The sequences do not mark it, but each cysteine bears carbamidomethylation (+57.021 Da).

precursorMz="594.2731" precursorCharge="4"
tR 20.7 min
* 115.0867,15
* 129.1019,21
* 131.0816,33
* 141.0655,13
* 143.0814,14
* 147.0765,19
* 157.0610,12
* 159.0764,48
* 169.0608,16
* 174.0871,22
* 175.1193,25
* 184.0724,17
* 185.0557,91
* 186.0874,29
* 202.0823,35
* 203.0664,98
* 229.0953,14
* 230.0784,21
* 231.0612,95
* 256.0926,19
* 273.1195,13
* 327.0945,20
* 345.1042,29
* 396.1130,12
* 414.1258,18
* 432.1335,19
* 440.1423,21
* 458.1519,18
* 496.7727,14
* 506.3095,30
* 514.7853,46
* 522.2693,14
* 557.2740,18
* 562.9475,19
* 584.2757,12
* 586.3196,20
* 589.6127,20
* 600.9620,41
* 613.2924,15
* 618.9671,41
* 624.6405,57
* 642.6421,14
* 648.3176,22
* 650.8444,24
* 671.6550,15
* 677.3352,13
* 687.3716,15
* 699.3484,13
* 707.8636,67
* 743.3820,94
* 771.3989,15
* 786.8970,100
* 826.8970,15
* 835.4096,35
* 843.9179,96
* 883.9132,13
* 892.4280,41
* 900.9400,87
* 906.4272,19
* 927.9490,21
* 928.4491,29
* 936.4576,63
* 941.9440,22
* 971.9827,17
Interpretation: DDNSAANNSANEKERHDAIFR (prob. 99%)
Mods: none | Elemental formula: C95H148N34O38 | Theoretical neutral mass: 2373.0694 Da | Error: -2.6 ppm | Share of listed intensity explained: 74% | Cleavages seen: 14 of 20 | Taxon: Homo sapiens | Precursor neutral mass: 2373.063 Da
Labelled peaks: int(AA-CO) (115.0867), int(SA-CO) (131.0816), int(SA-H2O) (141.0655), int(AA) (143.0814), int(SA) (159.0764), int(NS-CO) (174.0871), y1 (175.1193), int(NS-H2O) (184.0724), int(AN) (186.0874), int(NS) (202.0823), a2 (203.0664), int(NN) (229.0953), int(DN) (230.0784), b2 (231.0612), int(NSA) (273.1195), b3-H2O (327.0945), b3 (345.1042), b4-H2O (414.1258), b4 (432.1335), y4 (506.3095), y8 2+ (522.2693), y14 3+ (562.9475), y9 2+ (586.3196), y15 3+ (600.9620), y16 3+ (624.6405), y17 3+ (648.3176), y10 2+ (650.8444), y18 3+ (677.3352), y11-NH3 2+ (699.3484), y11 2+ (707.8636), y12 2+ (743.3820), y13 2+ (786.8970), y14-NH3 2+ (835.4096), y14 2+ (843.9179), y15-NH3 2+ (892.4280), y15 2+ (900.9400), y16-NH3 2+ (927.9490), y16-NH3 2+ isotope (928.4491), y16 2+ (936.4576), y17 2+ (971.9827)

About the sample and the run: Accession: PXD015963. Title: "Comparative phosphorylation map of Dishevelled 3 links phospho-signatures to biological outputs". Species of origin: Homo sapiens. The protease used was trypsin. Instrument and fragmentation method: LTQ Orbitrap Elite, HCD.